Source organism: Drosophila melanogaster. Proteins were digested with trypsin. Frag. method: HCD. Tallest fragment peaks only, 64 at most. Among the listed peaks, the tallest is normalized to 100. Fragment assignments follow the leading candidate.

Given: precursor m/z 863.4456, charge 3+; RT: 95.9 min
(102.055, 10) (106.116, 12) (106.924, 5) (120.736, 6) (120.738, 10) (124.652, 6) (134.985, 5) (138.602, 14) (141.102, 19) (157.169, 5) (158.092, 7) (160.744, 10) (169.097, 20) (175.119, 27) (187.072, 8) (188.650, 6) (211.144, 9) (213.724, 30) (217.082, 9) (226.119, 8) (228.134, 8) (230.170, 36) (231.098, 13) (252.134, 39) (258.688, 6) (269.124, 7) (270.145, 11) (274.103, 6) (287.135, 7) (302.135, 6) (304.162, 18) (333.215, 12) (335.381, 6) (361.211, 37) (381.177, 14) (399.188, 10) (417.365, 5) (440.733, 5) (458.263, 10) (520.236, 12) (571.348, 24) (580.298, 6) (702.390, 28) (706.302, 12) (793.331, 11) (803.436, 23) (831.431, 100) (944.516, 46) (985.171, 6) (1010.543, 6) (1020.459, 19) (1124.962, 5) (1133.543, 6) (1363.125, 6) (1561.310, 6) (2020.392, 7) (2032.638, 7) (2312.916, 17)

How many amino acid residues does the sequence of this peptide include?
A total of 22 residues.

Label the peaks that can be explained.
175.12 -> y1, 304.16 -> y2, 520.24 -> y4, 706.30 -> y6, 793.33 -> y7, 1020.46 -> y10, 1133.54 -> y11, 361.21 -> b1, 458.26 -> b2, 571.35 -> b3, 702.39 -> b4, 831.43 -> b5, 944.52 -> b6, 158.09 -> y1-NH3, 287.14 -> y2-NH3, 333.22 -> a1, 803.44 -> a5, 141.10 -> internal-PA-CO, 169.10 -> internal-PA, 187.07 -> internal-GE, 211.14 -> internal-PL, 217.08 -> internal-ES, 228.13 -> internal-IGG, 231.10 -> internal-TE, 252.13 -> internal-PAT-H2O, 270.15 -> internal-PAT, 274.10 -> internal-SGE, 302.14 -> internal-ATE, 399.19 -> internal-PATE, 102.06 -> imm E, 230.17 -> tag ion

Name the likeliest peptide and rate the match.
[TMT6plex]-MPLMEIPATELIGGISGESEER
Assignment confidence: 99%

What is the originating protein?
Smallminded, isoform A (smid, Q9VS62), residues 310 to 331.

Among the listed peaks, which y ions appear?
y1, y2, y4, y6, y7, y10 and y11.

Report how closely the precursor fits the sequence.
We calculate m/z 863.4432, so the error is +2.8 ppm.

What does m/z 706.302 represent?
The peak at m/z 706.302 is y6: the last 6 residues (GESEER), charge 1+.